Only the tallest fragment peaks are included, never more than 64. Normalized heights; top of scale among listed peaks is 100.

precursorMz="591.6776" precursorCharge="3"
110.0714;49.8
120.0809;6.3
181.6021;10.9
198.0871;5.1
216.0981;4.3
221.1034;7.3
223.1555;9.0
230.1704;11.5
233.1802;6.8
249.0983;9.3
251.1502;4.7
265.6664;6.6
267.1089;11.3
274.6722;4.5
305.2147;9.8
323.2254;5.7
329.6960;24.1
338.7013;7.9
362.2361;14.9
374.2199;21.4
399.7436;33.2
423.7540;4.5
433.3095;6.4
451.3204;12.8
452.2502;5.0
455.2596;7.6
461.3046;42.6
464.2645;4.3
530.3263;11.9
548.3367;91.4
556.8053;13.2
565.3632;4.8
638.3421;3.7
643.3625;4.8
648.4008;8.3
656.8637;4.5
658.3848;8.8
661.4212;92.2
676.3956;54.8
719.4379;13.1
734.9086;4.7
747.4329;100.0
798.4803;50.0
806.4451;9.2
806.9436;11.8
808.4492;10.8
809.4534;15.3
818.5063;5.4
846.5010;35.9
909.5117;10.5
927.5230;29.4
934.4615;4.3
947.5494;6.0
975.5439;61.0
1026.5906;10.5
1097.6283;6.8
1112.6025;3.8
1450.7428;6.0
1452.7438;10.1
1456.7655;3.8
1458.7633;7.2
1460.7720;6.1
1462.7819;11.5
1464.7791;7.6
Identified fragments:
110.0714,imm H
198.0871,internal SQ-H2O
216.0981,internal SQ
223.1555,internal HI-CO
249.0983,internal EH-H2O
251.1502,internal HI
267.1089,internal EH
274.6722,y(2)++
305.2147,tag ion
362.2361,b(1)
399.7436,y(4)++
433.3095,a(2)
451.3204,y(1)
455.2596,y(5)-H2O++
461.3046,b(2)
464.2645,y(5)++
530.3263,b(3)-H2O
548.3367,b(3)
556.8053,b(8)++
648.4008,a(4)
656.8637,y(9)++
658.3848,b(4)-H2O
661.4212,y(3)
676.3956,b(4)
719.4379,a(5)
747.4329,b(5)
798.4803,y(4)
818.5063,a(6)
846.5010,b(6)
909.5117,y(5)-H2O
927.5230,y(5)
947.5494,a(7)
975.5439,b(7)
1026.5906,y(6)
1097.6283,y(7)
1112.6025,b(8)
Proposed sequence: (+304.21)-GVSQAVEHIN(-17.03)K(+304.21)
Conf.: low, 50%
Could also be: anything else (low, 50%)

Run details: Sample from Mus musculus. Experimental condition: multiplex: pooled TMTpro-16plex channels of mixed experimental conditions. Proteolysis: trypsin. Fragmentation: HCD; instrument: Orbitrap Eclipse.